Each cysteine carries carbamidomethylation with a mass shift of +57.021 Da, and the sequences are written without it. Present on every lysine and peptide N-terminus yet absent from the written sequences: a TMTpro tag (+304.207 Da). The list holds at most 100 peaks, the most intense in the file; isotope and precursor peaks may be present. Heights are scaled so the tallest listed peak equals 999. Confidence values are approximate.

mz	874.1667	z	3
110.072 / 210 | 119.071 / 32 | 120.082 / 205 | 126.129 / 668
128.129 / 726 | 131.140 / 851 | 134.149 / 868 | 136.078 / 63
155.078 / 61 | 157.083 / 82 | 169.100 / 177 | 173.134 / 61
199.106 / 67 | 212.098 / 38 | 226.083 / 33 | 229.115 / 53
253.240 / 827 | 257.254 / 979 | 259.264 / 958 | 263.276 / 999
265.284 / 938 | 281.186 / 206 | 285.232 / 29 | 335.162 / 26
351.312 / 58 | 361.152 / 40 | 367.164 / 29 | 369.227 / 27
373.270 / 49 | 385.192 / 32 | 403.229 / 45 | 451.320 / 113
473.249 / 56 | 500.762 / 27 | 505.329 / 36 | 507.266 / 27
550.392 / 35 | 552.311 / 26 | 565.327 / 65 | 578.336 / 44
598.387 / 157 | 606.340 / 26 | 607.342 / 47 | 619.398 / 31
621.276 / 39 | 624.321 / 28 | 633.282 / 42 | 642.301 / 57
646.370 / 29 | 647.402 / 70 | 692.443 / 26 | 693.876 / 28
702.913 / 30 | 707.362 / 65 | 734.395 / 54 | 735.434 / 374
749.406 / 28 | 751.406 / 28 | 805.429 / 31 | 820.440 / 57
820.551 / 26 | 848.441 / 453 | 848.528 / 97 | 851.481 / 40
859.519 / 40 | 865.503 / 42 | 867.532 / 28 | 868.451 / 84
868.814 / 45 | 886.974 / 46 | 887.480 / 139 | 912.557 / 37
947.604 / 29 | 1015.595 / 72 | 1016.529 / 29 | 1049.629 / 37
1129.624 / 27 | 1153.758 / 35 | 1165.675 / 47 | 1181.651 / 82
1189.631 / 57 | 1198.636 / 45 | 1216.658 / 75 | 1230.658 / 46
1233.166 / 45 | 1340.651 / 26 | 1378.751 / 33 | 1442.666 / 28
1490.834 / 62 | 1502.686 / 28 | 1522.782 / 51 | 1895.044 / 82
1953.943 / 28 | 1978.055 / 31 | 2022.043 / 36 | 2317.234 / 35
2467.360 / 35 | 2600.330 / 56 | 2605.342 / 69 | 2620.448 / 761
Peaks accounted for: 110.072: imm. H, 120.082: imm. F, 126.129: reporter ion, 128.129: reporter ion, 131.140: reporter ion, 134.149: reporter ion, 451.320: y1, 507.266: b2, 578.336: a3, 598.387: y2, 606.340: b3, 646.370: y8²⁺, 702.913: y9²⁺, 734.395: b4, 735.434: y3, 848.441: b5, 848.528: y4, 947.604: y5, 1016.529: b7, 1129.624: b8, 1198.636: b9-H2O, 1216.658: b9, 2620.448: prec
Best hit: SDVQNPAISITENVLHFK
Match probability: 90%
Modified residues: only the fixed ones | Bonds covered: 13 of 17 | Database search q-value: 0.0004 | From protein: Very-long-chain (3R)-3-hydroxyacyl-CoA dehydratase (Hacd3, A0A8C2MJV0) | Location: 26-43 | Species: Cricetulus griseus | Measured neutral mass: 2619.478 Da | Residues the ladder does not order: S1-D2, P6-A7, T11-N13

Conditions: Organism(s): Cricetulus griseus. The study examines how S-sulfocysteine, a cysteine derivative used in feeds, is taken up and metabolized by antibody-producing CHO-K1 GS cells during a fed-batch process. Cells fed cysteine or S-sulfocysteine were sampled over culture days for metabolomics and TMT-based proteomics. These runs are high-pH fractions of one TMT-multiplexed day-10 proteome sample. Sample details: run type: fraction series; strain: CHO-K1 GS; material: cells; extract: tryptic peptides, high pH reversed-phase fraction; fraction: fraction 3. Enzyme used for proteolysis: trypsin. MS instrument: timsTOF Pro.